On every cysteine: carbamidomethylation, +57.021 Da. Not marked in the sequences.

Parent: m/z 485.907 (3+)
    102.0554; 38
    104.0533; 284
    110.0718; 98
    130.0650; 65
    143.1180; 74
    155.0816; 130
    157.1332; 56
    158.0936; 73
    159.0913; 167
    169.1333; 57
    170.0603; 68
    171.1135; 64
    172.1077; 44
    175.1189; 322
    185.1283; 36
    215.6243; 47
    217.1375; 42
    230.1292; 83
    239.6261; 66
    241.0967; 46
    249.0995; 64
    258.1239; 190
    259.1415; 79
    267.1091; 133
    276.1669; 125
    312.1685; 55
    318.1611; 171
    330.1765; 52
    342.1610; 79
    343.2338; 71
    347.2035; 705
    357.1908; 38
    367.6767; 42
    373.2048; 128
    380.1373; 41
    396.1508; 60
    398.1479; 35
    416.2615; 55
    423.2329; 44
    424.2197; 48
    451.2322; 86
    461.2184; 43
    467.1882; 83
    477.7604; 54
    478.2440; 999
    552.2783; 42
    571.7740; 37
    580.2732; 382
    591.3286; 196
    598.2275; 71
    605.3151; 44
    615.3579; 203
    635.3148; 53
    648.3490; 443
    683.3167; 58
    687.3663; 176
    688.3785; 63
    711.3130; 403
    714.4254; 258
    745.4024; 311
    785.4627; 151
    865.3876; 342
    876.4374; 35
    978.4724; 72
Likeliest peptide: LAEHEMPGLMATR 0.99
Mods: none
Elemental formula: C61H102N18O19S2
Monoisotopic mass: 1454.7010 Da
Matched intensity: 72%
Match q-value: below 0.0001
Measured neutral mass: 1454.699 Da
Peak identities: {"102.0554": "imm E", "104.0533": "imm M", "110.0718": "imm H", "143.1180": "internal GL-CO", "155.0816": "internal PG", "157.1332": "a2", "158.0936": "y1-NH3", "171.1135": "internal GL", "175.1189": "y1", "185.1283": "b2", "239.6261": "y4++", "249.0995": "internal EH-H2O", "259.1415": "y2-NH3", "267.1091": "internal EH", "276.1669": "y2", "330.1765": "y3-NH3", "347.2035": "y3", "373.2048": "y7++", "380.1373": "internal HEM-H2O", "396.1508": "internal EHE", "398.1479": "internal HEM", "423.2329": "a4", "451.2322": "b4", "461.2184": "y4-NH3", "467.1882": "internal AEHE", "478.2440": "y4", "552.2783": "a5", "571.7740": "y10++", "580.2732": "b5", "591.3286": "y5", "648.3490": "y6", "683.3167": "a6", "711.3130": "b6", "745.4024": "y7", "865.3876": "b8", "876.4374": "y8", "978.4724": "b9"}
Further peaks fit a co-eluting peptide: WAVQAAAVR, 2+, precursor 486.27. Ions: b2 258.1239, b3 357.1908, y4 416.2615, y6 615.3579, y7 714.4254, y8 785.4627

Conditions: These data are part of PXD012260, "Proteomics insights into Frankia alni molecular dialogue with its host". The sample under study is from Frankia alni ACN14a. Sample details: strain: ACN14a. Proteolysis: trypsin. The mass spectrometer was Q Exactive.